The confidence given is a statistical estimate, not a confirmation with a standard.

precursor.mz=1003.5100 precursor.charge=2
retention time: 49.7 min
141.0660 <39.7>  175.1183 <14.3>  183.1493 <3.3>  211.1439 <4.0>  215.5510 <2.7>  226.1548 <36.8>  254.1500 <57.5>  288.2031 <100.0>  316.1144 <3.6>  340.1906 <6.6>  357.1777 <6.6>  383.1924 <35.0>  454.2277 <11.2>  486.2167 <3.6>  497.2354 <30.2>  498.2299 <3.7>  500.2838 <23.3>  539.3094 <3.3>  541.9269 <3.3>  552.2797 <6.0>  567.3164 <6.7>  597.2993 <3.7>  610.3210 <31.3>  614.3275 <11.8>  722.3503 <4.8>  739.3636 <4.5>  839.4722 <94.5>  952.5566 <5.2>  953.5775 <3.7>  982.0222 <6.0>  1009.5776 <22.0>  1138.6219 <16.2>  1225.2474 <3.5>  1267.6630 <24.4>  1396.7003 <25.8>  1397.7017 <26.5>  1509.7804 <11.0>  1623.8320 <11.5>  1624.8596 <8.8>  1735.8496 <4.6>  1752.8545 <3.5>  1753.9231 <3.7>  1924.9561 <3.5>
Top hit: (carb)-PLENLEEEGLPKNPDLR [99%]
Mods: carbamylation on the N-terminus
Elemental formula: C86H140N24O31
Calculated monoisotopic mass: 2005.0116 Da
Bond coverage: 14 of 16
Protein match: 26S proteasome non-ATPase regulatory subunit 6 (PSMD6, Q15008)
Residues: 2-18
Protein's organism: Homo sapiens
Ion assignments:
141.0660 <39.7> [b1]  175.1183 <14.3> [y1]  183.1493 <3.3> [internal LP-CO]  211.1439 <4.0> [internal LP]  215.5510 <2.7> [?]  226.1548 <36.8> [a2]  254.1500 <57.5> [b2]  288.2031 <100.0> [y2]  316.1144 <3.6> [internal EEG]  340.1906 <6.6> [?]  357.1777 <6.6> [internal LEN]  383.1924 <35.0> [b3]  454.2277 <11.2> [?]  486.2167 <3.6> [internal ENLE]  497.2354 <30.2> [b4]  498.2299 <3.7> [?]  500.2838 <23.3> [y4]  539.3094 <3.3> [?]  541.9269 <3.3> [?]  552.2797 <6.0> [internal PKNPD]  567.3164 <6.7> [?]  597.2993 <3.7> [y5-NH3]  610.3210 <31.3> [b5]  614.3275 <11.8> [y5]  722.3503 <4.8> [?]  739.3636 <4.5> [b6]  839.4722 <94.5> [y7]  952.5566 <5.2> [y8]  953.5775 <3.7> [?]  982.0222 <6.0> [?]  1009.5776 <22.0> [y9]  1138.6219 <16.2> [y10]  1225.2474 <3.5> [?]  1267.6630 <24.4> [y11]  1396.7003 <25.8> [y12]  1397.7017 <26.5> [y12 isotope]  1509.7804 <11.0> [y13]  1623.8320 <11.5> [y14]  1624.8596 <8.8> [?]  1735.8496 <4.6> [y15-NH3]  1752.8545 <3.5> [?]  1753.9231 <3.7> [?]  1924.9561 <3.5> [?]

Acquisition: Sample species: Homo sapiens. Cleaved with trypsin. Frag. method: HCD.